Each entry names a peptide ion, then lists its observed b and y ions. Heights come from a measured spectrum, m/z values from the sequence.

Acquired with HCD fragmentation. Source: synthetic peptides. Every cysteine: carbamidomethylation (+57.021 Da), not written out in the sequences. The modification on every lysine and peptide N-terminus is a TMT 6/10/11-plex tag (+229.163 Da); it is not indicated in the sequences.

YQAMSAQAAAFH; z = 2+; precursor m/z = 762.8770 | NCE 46
[156.0768,100] [y1]
[303.1452,10] [y2]
[358.1797,1] [y7^2+]
[374.1823,2] [y3]
[393.2336,18] [b1]
[521.2921,27] [b2]
[592.3292,31] [b3]
[723.3697,15] [b4]
[810.4017,15] [b5]
[881.4388,7] [b6]
[1009.4974,5] [b7]
[1080.5345,2] [b8]

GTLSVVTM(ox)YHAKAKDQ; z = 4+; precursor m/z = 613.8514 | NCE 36
[147.0764,10] [y1]
[287.1917,2] [b1]
[388.2393,11] [b2]
[419.2556,17] [y7^3+]
[473.6100,6] [y8^3+]
[501.3234,21] [b3]
[522.6219,4] [y9^3+]
[524.3318,24] [y5^2+]
[556.3044,5] [y10^3+]
[559.8503,68] [y6^2+]
[588.3555,91] [b4]
[619.3613,9] [y3]
[622.3500,3] [y12^3+]
[628.3798,64] [y7^2+]
[687.4238,100] [b5]
[690.3984,13] [y4]
[709.9114,39] [y8^2+]
[783.4291,10] [y9^2+]
[786.4922,30] [b6]
[833.9530,13] [y10^2+]
[887.5400,9] [b7]
[1034.5753,3] [b8]
[1118.6934,2] [y6]

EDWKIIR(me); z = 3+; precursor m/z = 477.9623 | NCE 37
[189.1346,100] [y1]
[302.2187,6] [y2]
[359.2128,12] [b1]
[386.7839,5] [y4^2+]
[415.3027,7] [y3]
[474.2397,69] [b2]
[479.8236,99] [y5^2+]
[509.2921,94] [b4^2+]
[537.3371,20] [y6^2+]
[565.8342,66] [b5^2+]
[622.3762,29] [b6^2+]
[660.3190,4] [b3]